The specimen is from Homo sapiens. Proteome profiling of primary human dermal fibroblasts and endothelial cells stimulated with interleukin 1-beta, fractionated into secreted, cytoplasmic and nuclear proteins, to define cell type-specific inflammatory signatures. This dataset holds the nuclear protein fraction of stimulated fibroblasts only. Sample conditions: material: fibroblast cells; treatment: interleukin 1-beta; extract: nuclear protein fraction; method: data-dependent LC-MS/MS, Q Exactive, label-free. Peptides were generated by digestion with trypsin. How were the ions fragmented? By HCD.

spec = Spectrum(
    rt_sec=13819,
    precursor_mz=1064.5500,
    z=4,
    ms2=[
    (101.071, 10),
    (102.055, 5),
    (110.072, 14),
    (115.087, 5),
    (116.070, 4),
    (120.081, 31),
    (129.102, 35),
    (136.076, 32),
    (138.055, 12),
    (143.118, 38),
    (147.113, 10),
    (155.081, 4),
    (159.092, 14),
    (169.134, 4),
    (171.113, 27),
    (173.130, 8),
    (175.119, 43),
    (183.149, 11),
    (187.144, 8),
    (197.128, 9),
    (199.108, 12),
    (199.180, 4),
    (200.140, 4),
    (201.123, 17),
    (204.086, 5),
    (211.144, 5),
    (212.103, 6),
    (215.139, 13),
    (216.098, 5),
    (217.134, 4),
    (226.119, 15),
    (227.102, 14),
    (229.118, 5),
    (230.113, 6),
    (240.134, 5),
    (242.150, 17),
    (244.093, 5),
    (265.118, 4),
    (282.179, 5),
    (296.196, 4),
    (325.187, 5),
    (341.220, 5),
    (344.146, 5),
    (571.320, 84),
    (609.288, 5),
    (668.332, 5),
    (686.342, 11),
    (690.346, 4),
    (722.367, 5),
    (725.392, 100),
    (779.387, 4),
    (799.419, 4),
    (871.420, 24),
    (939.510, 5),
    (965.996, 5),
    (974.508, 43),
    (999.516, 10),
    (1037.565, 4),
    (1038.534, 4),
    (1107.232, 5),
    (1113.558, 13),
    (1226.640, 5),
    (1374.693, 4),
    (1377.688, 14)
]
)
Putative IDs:
1) AVIGSTYMLTQDEVLWEKELPPGVEELLNKGQDPLADR at M+1 | good, 90%
Formula: C189H301N47O62S | Calculated monoisotopic mass: 4253.1566 Da | Matched intensity: 58% | Backbone bonds with an ion: 11 of 37 | Protein: Major vault protein (MVP, Q14764) | Residues: 400-437 | Protein's organism: Homo sapiens | Residues the ladder does not order: A1-V2, I3-G4, S5-L20, P21-V24, E25-L27, G31-Q32, P34-D37
Peaks accounted for: y1 175.119; y5 571.320; y6 686.342; y8 871.420; y9 999.516; y10 1113.558; y11 1226.640; y14^2 799.419; y18^2 974.508; b2 171.113; b4 341.220; y6-18 668.332; y18-17^2 965.996; a2 143.118; int PG 155.081; int LP-28 183.149; int LT-28 187.144; int LT-18 197.128; int EV-28 201.123; int LP 211.144; int TQ-18 212.103; int LT 215.139; int QD-28 216.098; int EV 229.118; int TQ 230.113; int QD 244.093; int TY 265.118; int PLA 282.179; int DEV 344.146; int PPGVEE 609.288; Q immonium 101.071; E immonium 102.055; Y immonium 136.076; W immonium 159.092